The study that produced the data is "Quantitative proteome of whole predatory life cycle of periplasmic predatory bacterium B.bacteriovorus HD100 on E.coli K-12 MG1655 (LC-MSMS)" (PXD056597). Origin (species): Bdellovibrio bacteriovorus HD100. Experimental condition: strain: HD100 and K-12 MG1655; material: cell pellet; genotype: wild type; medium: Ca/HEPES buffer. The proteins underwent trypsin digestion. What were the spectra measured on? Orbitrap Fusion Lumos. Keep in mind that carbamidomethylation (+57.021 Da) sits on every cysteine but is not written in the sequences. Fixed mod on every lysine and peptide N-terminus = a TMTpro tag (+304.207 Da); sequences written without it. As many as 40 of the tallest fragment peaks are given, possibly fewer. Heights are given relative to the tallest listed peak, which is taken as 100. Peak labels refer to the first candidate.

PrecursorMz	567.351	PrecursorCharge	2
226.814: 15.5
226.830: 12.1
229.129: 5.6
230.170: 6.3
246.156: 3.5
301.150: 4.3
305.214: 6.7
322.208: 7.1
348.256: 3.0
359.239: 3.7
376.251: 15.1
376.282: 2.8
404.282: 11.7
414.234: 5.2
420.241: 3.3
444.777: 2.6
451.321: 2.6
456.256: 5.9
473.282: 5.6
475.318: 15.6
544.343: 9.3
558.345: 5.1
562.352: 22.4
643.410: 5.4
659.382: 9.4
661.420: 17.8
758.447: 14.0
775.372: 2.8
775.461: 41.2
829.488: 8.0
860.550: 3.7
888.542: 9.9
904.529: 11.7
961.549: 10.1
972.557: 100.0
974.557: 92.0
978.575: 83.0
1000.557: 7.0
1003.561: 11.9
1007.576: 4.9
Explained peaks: 246.156 is y2 | 359.239 is y3 | 473.282 is y4 | 659.382 is y6 | 758.447 is y7 | 376.251 is b1 | 475.318 is b2 | 562.352 is b3 | 661.420 is b4 | 775.461 is b5 | 888.542 is b6 | 229.129 is y2-NH3 | 456.256 is y4-NH3 | 544.343 is b3-H2O | 643.410 is b4-H2O | 348.256 is a1 | 860.550 is a6 | 558.345 is precursor-H2O++ | 301.150 is SVN internal | 414.234 is SVNL internal | 305.214 is tag ion
Proposed sequence: AVSVNLAR
Probability: 0.99
Also possible: -
Formula: C43[13C]7H89N13[15N]2O14
Calculated mass: 1132.6889 Da
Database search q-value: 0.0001
From protein: Phosphoribosyltransferase domain-containing protein (Bd3218, Q6MIE3)
Species: Bdellovibrio bacteriovorus
Residues the ladder does not order: A7-R8